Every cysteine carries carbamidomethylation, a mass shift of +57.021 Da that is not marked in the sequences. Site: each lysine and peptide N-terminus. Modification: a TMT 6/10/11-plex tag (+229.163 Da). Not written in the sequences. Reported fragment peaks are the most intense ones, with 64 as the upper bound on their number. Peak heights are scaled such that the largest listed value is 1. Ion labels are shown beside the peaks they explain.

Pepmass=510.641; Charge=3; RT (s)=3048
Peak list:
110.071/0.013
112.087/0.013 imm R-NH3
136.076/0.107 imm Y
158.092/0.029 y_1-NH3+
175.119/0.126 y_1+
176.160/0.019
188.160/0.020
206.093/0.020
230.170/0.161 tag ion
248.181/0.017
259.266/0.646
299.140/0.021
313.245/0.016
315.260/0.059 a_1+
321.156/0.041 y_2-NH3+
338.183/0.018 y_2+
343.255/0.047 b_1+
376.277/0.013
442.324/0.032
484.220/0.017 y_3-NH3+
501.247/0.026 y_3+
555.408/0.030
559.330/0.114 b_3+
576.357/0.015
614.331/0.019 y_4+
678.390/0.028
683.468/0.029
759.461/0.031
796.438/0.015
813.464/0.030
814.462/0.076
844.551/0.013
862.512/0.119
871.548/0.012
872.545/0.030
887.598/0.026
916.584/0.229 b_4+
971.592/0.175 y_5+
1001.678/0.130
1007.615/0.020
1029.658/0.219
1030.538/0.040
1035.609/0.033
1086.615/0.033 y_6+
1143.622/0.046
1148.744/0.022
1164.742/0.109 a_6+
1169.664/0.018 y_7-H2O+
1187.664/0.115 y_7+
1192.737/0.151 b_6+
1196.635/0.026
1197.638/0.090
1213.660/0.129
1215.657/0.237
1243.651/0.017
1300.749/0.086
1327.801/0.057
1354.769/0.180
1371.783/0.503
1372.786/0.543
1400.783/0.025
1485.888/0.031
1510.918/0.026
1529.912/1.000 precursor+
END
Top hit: LTDKIYYR, 0.99
Theoretical neutral mass: 1528.9019 Da
Matched intensity: 41%
Bond coverage: 7 of 7
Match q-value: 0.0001
Organism: Bacillus subtilis
Neutral mass: 1528.901 Da
Stretches of unproven order: none

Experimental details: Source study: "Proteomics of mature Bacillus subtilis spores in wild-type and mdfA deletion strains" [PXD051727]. Sample source (organism): Bacillus subtilis PY79. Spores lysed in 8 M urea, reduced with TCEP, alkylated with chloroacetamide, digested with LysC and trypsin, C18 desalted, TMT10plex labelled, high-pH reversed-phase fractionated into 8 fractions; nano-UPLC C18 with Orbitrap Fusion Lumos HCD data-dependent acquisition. Conditions of this sample: strain: PY79; material: mature spores; extract: high pH reversed-phase peptide fraction; fraction: 6. Protein digestion was performed with trypsin.